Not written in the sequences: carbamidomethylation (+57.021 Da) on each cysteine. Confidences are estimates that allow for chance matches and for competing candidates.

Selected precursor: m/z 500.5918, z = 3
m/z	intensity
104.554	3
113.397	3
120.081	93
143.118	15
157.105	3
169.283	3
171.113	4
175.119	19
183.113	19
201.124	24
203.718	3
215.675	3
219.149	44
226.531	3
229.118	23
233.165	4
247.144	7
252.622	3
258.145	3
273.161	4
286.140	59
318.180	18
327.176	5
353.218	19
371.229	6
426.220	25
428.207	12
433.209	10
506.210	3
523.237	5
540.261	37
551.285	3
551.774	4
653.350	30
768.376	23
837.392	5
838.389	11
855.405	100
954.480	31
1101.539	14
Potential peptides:
1) LDGLFVSDLNGGHR (prob. 99%)
Backbone bonds with an ion: 10 of 13; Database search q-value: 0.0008; From protein: Low-density lipoprotein receptor-related protein 2 (LRP2, P98164); Neutral mass: 1498.754 Da
Assigned peaks: 120.081 is F immonium | 143.118 is internal-GL-CO | 171.113 is internal-GL | 175.119 is y1 | 201.124 is a2 | 219.149 is internal-FV-CO | 229.118 is b2 | 247.144 is internal-FV | 258.145 is a3 | 286.140 is b3 | 318.180 is internal-GLF | 327.176 is y6(2+) | 426.220 is y4 | 428.207 is y8(2+) | 433.209 is internal-DGLF | 523.237 is y5-NH3 | 540.261 is y5 | 551.285 is y10(2+) | 653.350 is y6 | 768.376 is y7 | 837.392 is y8-H2O | 838.389 is y8-NH3 | 855.405 is y8 | 954.480 is y9 | 1101.539 is y10

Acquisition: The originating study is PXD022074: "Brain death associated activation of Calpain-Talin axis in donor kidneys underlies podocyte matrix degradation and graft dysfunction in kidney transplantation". The analysed material came from Homo sapiens. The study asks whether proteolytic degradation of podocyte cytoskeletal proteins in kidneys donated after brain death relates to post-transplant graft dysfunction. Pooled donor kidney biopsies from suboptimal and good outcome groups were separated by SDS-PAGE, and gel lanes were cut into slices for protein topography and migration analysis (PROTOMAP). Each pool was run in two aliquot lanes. Sample details: run type: fraction series; material: kidney cortex biopsy, pooled; fraction: gel slice 01. Cleavage enzyme: trypsin. Recorded on Q Exactive HF.